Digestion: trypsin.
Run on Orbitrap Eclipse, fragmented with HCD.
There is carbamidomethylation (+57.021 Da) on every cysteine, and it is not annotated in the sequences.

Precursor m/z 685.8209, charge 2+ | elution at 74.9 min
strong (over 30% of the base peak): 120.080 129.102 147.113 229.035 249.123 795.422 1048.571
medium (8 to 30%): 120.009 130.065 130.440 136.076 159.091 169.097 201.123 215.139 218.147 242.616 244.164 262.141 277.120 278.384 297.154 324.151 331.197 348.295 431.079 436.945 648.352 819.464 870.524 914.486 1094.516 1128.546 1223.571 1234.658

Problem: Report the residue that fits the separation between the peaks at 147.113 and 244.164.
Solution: Taking the difference yields 97.051, in agreement with proline (P), residue mass 97.053.

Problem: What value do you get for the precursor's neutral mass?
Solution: 1369.627 Da = 2 × (m/z − 1.00728).

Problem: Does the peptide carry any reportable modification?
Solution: The answer is no.

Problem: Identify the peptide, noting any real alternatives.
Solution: FEDCFEIVSPK [high]

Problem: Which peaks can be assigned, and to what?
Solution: 147.113 is y1 | 244.164 is y2 | 331.197 is y3 | 819.464 is y7 | 1094.516 is y9 | 1223.571 is y10 | 277.120 is b2 | 129.102 is y1-H2O | 249.123 is a2 | 120.080 is Imm-F

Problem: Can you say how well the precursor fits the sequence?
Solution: Calculated m/z 685.8185 implies an error of +3.5 ppm.

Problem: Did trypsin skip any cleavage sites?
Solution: No, none.

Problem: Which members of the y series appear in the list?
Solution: y1, y2, y3, y7, y9 and y10.